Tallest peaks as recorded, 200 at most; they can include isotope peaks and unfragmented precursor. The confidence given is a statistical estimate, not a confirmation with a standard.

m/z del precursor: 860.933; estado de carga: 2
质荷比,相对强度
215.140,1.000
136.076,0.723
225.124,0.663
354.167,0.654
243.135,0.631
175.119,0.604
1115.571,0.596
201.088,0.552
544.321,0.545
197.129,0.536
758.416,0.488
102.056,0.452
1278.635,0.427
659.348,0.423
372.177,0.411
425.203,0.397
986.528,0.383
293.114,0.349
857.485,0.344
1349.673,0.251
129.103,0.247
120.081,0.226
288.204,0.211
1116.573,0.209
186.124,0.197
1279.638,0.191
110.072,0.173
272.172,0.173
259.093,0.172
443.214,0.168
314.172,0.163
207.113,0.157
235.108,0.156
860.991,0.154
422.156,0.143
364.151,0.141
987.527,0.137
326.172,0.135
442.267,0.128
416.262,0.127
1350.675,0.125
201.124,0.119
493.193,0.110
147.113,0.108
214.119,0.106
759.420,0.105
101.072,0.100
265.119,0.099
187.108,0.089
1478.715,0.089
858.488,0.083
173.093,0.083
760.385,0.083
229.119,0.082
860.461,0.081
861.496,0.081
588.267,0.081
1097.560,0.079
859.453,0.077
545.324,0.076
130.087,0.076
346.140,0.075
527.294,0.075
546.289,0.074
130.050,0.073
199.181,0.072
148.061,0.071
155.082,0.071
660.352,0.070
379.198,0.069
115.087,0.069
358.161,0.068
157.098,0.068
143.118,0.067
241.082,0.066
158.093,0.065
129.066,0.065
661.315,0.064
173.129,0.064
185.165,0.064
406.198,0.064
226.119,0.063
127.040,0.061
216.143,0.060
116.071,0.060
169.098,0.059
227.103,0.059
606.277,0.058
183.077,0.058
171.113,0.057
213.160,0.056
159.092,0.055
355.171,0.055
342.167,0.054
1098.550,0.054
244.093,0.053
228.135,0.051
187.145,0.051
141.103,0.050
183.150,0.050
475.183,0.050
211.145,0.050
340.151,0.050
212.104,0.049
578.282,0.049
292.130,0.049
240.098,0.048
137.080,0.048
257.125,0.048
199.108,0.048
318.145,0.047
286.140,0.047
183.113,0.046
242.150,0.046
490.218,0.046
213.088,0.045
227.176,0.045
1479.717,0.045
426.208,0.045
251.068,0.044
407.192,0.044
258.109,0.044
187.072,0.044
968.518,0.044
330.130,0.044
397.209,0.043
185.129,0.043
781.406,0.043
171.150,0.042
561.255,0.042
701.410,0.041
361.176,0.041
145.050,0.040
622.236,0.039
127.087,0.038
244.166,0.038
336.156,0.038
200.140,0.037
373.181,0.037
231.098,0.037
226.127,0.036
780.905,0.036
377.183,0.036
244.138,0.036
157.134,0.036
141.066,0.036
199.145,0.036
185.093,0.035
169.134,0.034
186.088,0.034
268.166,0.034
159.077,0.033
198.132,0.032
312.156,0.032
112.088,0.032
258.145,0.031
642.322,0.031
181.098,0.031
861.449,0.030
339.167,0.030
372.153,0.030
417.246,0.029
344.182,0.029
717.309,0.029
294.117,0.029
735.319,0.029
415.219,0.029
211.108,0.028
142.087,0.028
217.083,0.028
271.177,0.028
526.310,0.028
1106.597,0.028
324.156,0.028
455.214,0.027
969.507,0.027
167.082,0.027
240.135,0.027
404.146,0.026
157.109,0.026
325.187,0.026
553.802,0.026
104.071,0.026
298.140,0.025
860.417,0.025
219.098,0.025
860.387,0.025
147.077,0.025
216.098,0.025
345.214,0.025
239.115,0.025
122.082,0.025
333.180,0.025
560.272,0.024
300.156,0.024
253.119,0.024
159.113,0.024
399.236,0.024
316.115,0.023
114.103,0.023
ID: ELEAYQ(+0.98)Q(+0.98)VVDQQLR (confidence 0.99)
PTMs: deamidation on Q6 and deamidation on Q7
Bonds covered: 12 of 13
Measured neutral mass: 1719.851 Da
Residues whose order the peaks leave open: E1-L2
Peak assignments: 101.072 = Imm-Q, 102.056 = a1, 112.088 = Imm-R-17, 136.076 = Imm-Y, 137.080 = Imm-Y M+1, 157.109 = y1-18, 158.093 = y1-17, 171.150 = int(VV-28), 173.093 = int(EA-28), 175.119 = y1, 183.077 = int(EA-18), 199.145 = int(VV), 201.088 = int(EA), 201.124 = int(Q(+0.98)V-28), 207.113 = int(AY-28), 215.140 = a2, 216.098 = int(DQ-28), 216.143 = a2 M+1, 225.124 = b2-18, 226.127 = b2-18 M+1, 229.119 = int(Q(+0.98)V), 231.098 = int(Q(+0.98)Q(+0.98)-28), 235.108 = int(AY), 242.150 = int(QL), 243.135 = b2, 244.093 = int(DQ), 244.138 = b2 M+1, 257.125 = int(QQ), 259.093 = int(Q(+0.98)Q(+0.98)), 265.119 = int(YQ(+0.98)-28), 271.177 = y2-17, 288.204 = y2, 293.114 = int(YQ(+0.98)), 294.117 = int(YQ(+0.98)) M+1, 314.172 = int(LEA), 344.182 = a3, 346.140 = int(EAY-18), 354.167 = b3-18, 355.171 = b3-18 M+1, 358.161 = int(Q(+0.98)Q(+0.98)V), 364.151 = int(EAY), 372.153 = int(DQQ), 372.177 = b3, 373.181 = b3 M+1, 399.236 = y3-17, 415.219 = a4, 416.262 = y3, 422.156 = int(YQ(+0.98)Q(+0.98)), 425.203 = b4-18, 426.208 = b4-18 M+1, 443.214 = b4, 493.193 = int(EAYQ(+0.98)), 526.310 = y4-18, 527.294 = y4-17, 544.321 = y4, 545.324 = y4 M+1, 578.282 = a5, 588.267 = b5-18, 606.277 = b5, 642.322 = y5-17, 659.348 = y5, 660.352 = y5 M+1, 717.309 = b6-18, 735.319 = b6, 758.416 = y6, 759.420 = y6 M+1, 857.485 = y7, 858.488 = y7 M+1, 968.518 = y8-18, 969.507 = y8-17, 986.528 = y8, 987.527 = y8 M+1, 1097.560 = y9-18, 1098.550 = y9-17, 1115.571 = y9, 1116.573 = y9 M+1, 1278.635 = y10, 1279.638 = y10 M+1, 1349.673 = y11, 1350.675 = y11 M+1, 1478.715 = y12, 1479.717 = y12 M+1

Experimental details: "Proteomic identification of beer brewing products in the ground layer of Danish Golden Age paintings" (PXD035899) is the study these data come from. Experimental condition: material: painting ground layer (canvas). The protein sample was treated with trypsin for digestion. Fragmentation: HCD; instrument: Q Exactive HF.